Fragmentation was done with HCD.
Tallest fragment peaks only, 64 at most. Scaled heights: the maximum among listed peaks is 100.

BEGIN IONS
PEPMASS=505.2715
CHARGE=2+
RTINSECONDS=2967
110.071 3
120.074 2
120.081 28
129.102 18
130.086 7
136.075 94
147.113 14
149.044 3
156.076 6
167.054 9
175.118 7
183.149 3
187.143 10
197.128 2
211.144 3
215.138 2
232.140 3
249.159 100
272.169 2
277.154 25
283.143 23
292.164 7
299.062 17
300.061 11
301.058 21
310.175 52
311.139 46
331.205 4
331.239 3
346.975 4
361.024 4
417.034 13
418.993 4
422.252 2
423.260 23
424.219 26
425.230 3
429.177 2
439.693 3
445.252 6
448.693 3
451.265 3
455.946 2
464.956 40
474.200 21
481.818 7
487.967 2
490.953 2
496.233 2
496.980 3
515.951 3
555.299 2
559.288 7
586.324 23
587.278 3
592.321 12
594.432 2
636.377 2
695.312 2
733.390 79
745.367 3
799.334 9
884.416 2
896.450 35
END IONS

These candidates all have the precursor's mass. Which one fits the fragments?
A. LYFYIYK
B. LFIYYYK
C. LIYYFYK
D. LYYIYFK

Answer: A

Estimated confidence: near certain
Peak labels: {"120.081": "F immonium", "129.102": "y1-H2O", "130.086": "y1-NH3", "136.075": "Y immonium", "147.113": "y1", "249.159": "a2", "277.154": "b2", "283.143": "int(YF-CO)", "292.164": "y2-H2O", "310.175": "y2", "311.139": "int(YF)", "423.260": "y3", "424.219": "b3", "474.200": "int(YFY)", "559.288": "a4", "586.324": "y4", "587.278": "b4", "733.390": "y5", "896.450": "y6"}